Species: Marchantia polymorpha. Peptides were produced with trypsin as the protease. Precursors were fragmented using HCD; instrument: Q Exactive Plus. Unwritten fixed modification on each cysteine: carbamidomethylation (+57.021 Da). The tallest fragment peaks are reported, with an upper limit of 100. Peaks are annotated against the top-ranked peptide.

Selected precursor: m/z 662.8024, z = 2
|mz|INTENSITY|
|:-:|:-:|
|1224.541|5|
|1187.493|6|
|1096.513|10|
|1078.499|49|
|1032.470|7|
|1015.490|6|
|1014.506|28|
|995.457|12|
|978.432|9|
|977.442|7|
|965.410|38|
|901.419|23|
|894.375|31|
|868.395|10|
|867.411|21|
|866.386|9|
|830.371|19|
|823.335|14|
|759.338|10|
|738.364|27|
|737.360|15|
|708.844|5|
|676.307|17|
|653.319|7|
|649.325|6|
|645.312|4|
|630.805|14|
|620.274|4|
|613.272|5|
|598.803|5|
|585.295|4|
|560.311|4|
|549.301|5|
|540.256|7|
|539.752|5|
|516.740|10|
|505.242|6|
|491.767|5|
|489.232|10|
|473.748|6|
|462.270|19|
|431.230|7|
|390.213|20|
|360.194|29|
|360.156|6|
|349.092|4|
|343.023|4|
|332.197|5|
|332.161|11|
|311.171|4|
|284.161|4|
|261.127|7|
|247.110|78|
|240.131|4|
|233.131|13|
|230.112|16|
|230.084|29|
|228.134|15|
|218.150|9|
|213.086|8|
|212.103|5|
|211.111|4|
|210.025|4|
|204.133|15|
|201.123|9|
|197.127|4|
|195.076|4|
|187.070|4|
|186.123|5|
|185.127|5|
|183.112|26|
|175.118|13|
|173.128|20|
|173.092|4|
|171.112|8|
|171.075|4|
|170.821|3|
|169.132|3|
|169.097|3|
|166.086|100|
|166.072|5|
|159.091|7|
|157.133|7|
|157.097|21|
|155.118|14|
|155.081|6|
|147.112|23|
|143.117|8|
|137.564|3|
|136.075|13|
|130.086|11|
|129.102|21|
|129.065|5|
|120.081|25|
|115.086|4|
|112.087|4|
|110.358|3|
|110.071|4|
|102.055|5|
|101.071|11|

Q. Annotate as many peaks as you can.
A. 247.11 (b2); 1078.50 (y10); 965.41 (y9); 894.38 (y8); 360.19 (b3); 183.11 (b2-CH4SO); 147.11 (y1); 901.42 (y9-CH4SO); 129.10 (y1-H2O); 390.21 (y3); 830.37 (y8-CH4SO); 676.31 (y6); 204.13 (y2); 823.34 (y7); 630.81 (prec-CH4SO^2+); 130.09 (y1-NH3); 332.16 (int M[Oxidation]LA); 759.34 (y7-CH4SO); 431.23 (b4); 159.09 (Imm-W); 505.24 (y4); 186.12 (y2-H2O); 613.27 (y11^2+); 332.20 (a3); 539.75 (y10^2+)

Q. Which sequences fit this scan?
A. VM[Oxidation]LAAM[Oxidation]GNDWGK
Estimated probability: 0.99
Competing matches: none

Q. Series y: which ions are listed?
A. y1, y2, y3, y4, y6, y7, y8, y9, y10 and y11.